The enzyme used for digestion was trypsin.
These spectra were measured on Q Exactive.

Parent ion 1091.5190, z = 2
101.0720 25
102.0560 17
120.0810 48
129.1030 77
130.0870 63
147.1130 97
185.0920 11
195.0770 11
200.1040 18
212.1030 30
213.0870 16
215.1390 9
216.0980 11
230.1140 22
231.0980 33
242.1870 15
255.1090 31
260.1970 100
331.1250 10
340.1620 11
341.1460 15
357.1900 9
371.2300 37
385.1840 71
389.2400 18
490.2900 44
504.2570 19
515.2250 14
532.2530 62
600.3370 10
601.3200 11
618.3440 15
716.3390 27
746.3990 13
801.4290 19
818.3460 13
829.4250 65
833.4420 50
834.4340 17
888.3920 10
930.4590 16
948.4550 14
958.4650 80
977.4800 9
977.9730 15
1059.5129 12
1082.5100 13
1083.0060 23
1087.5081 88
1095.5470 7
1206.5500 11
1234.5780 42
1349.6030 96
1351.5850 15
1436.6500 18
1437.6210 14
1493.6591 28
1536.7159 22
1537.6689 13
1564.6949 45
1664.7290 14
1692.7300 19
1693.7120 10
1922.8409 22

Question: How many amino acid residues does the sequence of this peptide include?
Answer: Its length is 19 residues.

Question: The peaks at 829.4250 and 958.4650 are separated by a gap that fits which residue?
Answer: The spacing of 129.0400 matches glutamate (E), whose residue mass is 129.0426.

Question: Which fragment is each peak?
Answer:
- 147.1130: y1 +K
- 260.1970: y2 +I
- 389.2400: y3 +E
- 490.2900: y4 +T
- 618.3440: y5 +Q
- 746.3990: y7 +GA
- 833.4420: y8 +S
- 948.4550: y9 +D
- 1095.5470: y10 +F
- 977.4800: y17 2+
- 385.1840: b3 +[Acetyl]-ADR
- 532.2530: b4 +F
- 716.3390: b6 +PS
- 829.4250: b7 +L
- 958.4650: b8 +E
- 1087.5081: b9 +E
- 1234.5780: b10 +F
- 1349.6030: b11 +D
- 1436.6500: b12 +S
- 1493.6591: b13 +G
- 1564.6949: b14 +A
- 1922.8409: b17 +QTE
- 129.1030: y1-H2O
- 130.0870: y1-NH3
- 242.1870: y2-H2O
- 371.2300: y3-H2O
- 600.3370: y5-H2O
- 601.3200: y5-NH3
- 930.4590: y9-H2O
- 1536.7159: y14-NH3
- 515.2250: b4-NH3
- 888.3920: b16-H2O 2+
- 357.1900: a3
- 504.2570: a4
- 801.4290: a7
- 1059.5129: a9
- 1082.5100: p-H2O 2+
- 1083.0060: p-NH3 2+
- 185.0920: PS internal
- 200.1040: AQ internal
- 212.1030: QT-H2O internal
- 213.0870: TE-H2O internal
- 216.0980: SGA internal
- 230.1140: QT internal
- 231.0980: TE internal
- 331.1250: DSGA internal
- 101.0720: imm Q
- 102.0560: imm E
- 120.0810: imm F
- 977.9730: y17 2+ isotope

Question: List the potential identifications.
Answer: {"[Acetyl]-ADRFPSLEEFDSGAQTEIK": 0.99}

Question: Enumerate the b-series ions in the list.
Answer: b3, b4, b6, b7, b8, b9, b10, b11, b12, b13, b14 and b17.